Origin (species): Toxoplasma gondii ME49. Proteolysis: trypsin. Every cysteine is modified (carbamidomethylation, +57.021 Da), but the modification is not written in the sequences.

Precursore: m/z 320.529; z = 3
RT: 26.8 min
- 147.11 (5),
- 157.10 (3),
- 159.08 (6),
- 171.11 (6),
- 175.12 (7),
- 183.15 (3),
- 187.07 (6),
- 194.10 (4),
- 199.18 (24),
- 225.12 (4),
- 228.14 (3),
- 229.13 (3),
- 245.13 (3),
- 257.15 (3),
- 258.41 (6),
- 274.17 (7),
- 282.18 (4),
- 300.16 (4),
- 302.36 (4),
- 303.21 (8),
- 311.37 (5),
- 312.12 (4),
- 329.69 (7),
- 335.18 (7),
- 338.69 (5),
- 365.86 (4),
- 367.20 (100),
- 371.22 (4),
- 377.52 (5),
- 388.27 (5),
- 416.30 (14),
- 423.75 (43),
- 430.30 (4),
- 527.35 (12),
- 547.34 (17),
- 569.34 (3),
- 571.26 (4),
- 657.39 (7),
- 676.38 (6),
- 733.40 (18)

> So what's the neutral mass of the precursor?
Computed: 958.565 Da. Method: (m/z − 1.00728) × 3.

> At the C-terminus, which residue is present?
R, that is, arginine.

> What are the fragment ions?
mz,ion
367.20,y6(2+)
423.75,y7(2+)
199.18,a2
733.40,y6
547.34,y4
416.30,y3
303.21,y2
329.69,y5-H2O(2+)
274.17,y4(2+)
175.12,y1
159.08,int. GE-CO
187.07,int. GE
171.11,int. IG
676.38,y5
338.69,y5(2+)
300.16,int. IGE

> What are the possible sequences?
LIGEMLKR
Assignment confidence: firm, 99%
Other candidates: nothing close

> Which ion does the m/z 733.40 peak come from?
The ion y6 accounts for m/z 733.40: the last 6 residues (GEMLKR), charge 1+.

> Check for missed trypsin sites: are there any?
Count: 1. Location: after K7.

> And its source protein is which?
Tetratricopeptide repeat-containing protein (TGME49_255340, A0A125YQ18), residues 77 to 84.

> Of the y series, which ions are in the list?
y1, y2, y3, y4, y5, y6 and y7.